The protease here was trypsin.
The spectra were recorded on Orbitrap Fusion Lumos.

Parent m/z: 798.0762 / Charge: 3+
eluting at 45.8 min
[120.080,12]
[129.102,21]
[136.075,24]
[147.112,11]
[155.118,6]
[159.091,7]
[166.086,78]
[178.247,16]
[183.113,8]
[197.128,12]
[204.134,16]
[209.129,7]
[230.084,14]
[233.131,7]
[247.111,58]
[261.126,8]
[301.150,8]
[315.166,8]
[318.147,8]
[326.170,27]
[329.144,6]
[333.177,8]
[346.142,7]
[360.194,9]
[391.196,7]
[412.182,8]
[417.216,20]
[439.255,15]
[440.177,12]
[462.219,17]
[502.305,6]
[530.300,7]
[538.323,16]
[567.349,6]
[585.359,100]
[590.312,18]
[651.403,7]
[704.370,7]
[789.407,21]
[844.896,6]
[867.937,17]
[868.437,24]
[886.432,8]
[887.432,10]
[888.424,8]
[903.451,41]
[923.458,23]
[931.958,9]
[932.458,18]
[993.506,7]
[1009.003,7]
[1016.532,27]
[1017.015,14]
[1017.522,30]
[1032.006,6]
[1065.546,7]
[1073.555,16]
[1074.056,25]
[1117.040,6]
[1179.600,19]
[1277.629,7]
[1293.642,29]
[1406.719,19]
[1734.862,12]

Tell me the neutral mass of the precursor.
2391.207 Da, where the mass equals 3 times (m/z − 1.00728).

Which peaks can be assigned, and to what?
147.112 [y1+ +K] | 204.134 [y2+ +G] | 333.177 [y3+ +E] | 462.219 [y4+ +E] | 590.312 [y5+ +K] | 789.407 [y7+ +AQ] | 903.451 [y8+ +N] | 1016.532 [y9+ +I] | 1179.600 [y10+ +Y] | 1293.642 [y11+ +N] | 1406.719 [y12+ +L] | 1734.862 [y16+] | 867.937 [y16++] | 931.958 [y17++ +Q] | 1017.015 [y19++ +GI] | 1073.555 [y20++ +L] | 247.111 [b2+ +VM[+15.9949]] | 360.194 [b3+ +L] | 417.216 [b4+ +G] | 530.300 [b5+ +I] | 887.432 [b9+] | 129.102 [y1-H2O+] | 315.166 [y3-H2O+] | 886.432 [y8-NH3+] | 923.458 [y17-NH3++] | 183.113 [b2-CH4SO+] | 502.305 [a5+] | 233.131 [M[+15.9949]L-CO internal] | 261.126 [M[+15.9949]L internal] | 318.147 [M[+15.9949]LG internal] | 329.144 [GGDV internal] | 391.196 [LNY internal] | 136.075 [immonium Y] | 868.437 [y16++ iso1] | 932.458 [y17++ iso1] | 1017.522 [y19++ iso1] | 1074.056 [y20++ iso1]

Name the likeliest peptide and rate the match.
1) VM[+15.9949]LGIQGGDVLNYINAQKEEGK 0.99

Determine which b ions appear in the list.
b2, b3, b4, b5 and b9.

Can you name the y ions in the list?
y1, y2, y3, y4, y5, y7, y8, y9, y10, y11, y12, y16, y17, y19 and y20.

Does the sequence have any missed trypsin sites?
The enzyme failed to cut after K18, giving a count of 1.